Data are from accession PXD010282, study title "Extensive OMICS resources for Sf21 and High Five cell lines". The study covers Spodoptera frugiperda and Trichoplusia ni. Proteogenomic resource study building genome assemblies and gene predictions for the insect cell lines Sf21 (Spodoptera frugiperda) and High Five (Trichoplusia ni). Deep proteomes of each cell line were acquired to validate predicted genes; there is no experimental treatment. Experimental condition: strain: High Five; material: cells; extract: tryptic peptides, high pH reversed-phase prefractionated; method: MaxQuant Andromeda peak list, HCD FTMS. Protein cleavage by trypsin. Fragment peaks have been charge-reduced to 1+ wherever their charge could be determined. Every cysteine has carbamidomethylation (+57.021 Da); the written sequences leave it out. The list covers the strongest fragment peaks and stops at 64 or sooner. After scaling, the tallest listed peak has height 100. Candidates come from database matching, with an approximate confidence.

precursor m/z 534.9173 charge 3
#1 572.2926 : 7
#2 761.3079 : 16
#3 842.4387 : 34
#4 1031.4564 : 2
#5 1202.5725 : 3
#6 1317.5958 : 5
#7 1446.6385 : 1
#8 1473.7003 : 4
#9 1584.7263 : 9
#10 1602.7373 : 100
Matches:
* ERDSSADNRPGGWR (highly likely, 90%)
Modified residues: none | Calculated monoisotopic mass: 1601.7295 Da | Matched intensity: 95% | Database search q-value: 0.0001 | Observed mass: 1601.730 Da | Residues whose order the peaks leave open: S4-D7, N8-R9, P10-R14
Peak annotations:
#1 572.2926 : 7 = y5
#2 761.3079 : 16 = b7
#3 842.4387 : 34 = y7
#4 1031.4564 : 2 = b9
#5 1202.5725 : 3 = y11
#6 1317.5958 : 5 = y12
#7 1446.6385 : 1 = ?
#8 1473.7003 : 4 = y13
#9 1584.7263 : 9 = ?
#10 1602.7373 : 100 = p